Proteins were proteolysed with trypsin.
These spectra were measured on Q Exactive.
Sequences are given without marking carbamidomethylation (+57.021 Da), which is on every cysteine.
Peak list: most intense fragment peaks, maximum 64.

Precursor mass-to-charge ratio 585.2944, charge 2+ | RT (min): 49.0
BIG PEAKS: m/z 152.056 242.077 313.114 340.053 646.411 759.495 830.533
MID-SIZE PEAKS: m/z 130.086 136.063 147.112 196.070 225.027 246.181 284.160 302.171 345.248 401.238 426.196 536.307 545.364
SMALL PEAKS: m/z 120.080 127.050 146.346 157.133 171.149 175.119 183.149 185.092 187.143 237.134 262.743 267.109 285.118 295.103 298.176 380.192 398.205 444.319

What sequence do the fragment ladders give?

At charge 2+, a precursor m/z of 585.2944 gives a neutral mass of 1168.574 Da.

y ions read from the C-terminal end; the starting point is water plus a proton (19.018):
y1 147.112: +128.094 = K
y2 246.181: +99.069 = V
y3 345.248: +99.067 = V
y4 444.319: +99.071 = V
y5 545.364: +101.045 = T
y6 646.411: +101.047 = T
y7 759.495: +113.084 = L/I
y8 830.533: +71.038 = A
Subtracting the last y ion from MH+: 339.05 = an unread stretch

b series, N-terminal residue first, counted from a proton (1.007):
b(n) 225.027: +224.020 = an unread stretch
b(n) 340.053: +115.026 = D

Putting the steps together: [224.020]DALTTVVVK. This is not a full sequence. L stands for leucine or isoleucine, which have the same mass.

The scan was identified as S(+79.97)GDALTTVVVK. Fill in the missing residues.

S(+79.97)G accounts for the 224.020 gap (calc. 224.020).
Peptide mass: 1168.574 Da (calculated).

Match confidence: almost certain
Marked peaks:
127.050,b2-H3PO4
130.086,y1-NH3
147.112,y1
225.027,b2
242.077,b3-H3PO4
246.181,y2
284.160,internal TTV-H2O
302.171,internal TTV
313.114,b4-H3PO4
340.053,b3
345.248,y3
401.238,internal TTVV
426.196,b5-H3PO4
444.319,y4
536.307,p-H3PO4++
545.364,y5
646.411,y6
759.495,y7
830.533,y8